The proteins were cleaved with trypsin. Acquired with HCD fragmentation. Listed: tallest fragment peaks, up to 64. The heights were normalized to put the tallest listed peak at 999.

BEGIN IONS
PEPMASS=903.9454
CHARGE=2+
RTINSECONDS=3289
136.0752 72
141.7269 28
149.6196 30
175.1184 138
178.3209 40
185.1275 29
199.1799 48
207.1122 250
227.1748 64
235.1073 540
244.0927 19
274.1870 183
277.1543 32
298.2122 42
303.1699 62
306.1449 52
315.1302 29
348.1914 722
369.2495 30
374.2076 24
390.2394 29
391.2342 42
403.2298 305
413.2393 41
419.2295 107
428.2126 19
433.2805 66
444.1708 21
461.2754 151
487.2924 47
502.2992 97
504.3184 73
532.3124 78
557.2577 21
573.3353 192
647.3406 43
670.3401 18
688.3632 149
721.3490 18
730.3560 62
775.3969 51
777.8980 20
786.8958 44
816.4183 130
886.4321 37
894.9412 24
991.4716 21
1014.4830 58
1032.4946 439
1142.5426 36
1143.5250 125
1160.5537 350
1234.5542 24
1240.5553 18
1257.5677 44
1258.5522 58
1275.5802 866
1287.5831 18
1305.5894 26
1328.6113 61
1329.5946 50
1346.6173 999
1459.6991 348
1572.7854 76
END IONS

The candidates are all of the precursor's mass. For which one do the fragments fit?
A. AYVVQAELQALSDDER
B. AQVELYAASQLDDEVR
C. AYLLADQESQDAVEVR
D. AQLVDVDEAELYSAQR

Option C, AYLLADQESQDAVEVR.

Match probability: 99%
Annotation: Imm-Y (136.0752), y1 (175.1184), int. LA (185.1275), int. LL-CO (199.1799), a2 (207.1122), int. LL (227.1748), b2 (235.1073), int. DQ (244.0927), y2 (274.1870), int. YL (277.1543), int. LLA (298.2122), int. ADQ (315.1302), b3 (348.1914), int. YLL (390.2394), y3 (403.2298), int. LLAD (413.2393), int. LADQ (428.2126), a4 (433.2805), int. ADQE (444.1708), b4 (461.2754), y4 (502.2992), a5 (504.3184), b5 (532.3124), y5 (573.3353), b6 (647.3406), y6 (688.3632), y13-H2O++ (721.3490), y13++ (730.3560), b7 (775.3969), y14-H2O++ (777.8980), y14++ (786.8958), y7 (816.4183), b8-H2O (886.4321), prec-H2O++ (894.9412), b9 (991.4716), y9-H2O (1014.4830), y9 (1032.4946), y10-H2O (1142.5426), y10-NH3 (1143.5250), y10 (1160.5537), b11 (1234.5542), y11-H2O (1257.5677), y11-NH3 (1258.5522), y11 (1275.5802), b12-H2O (1287.5831), b12 (1305.5894), y12-H2O (1328.6113), y12-NH3 (1329.5946), y12 (1346.6173), y13 (1459.6991), y14 (1572.7854)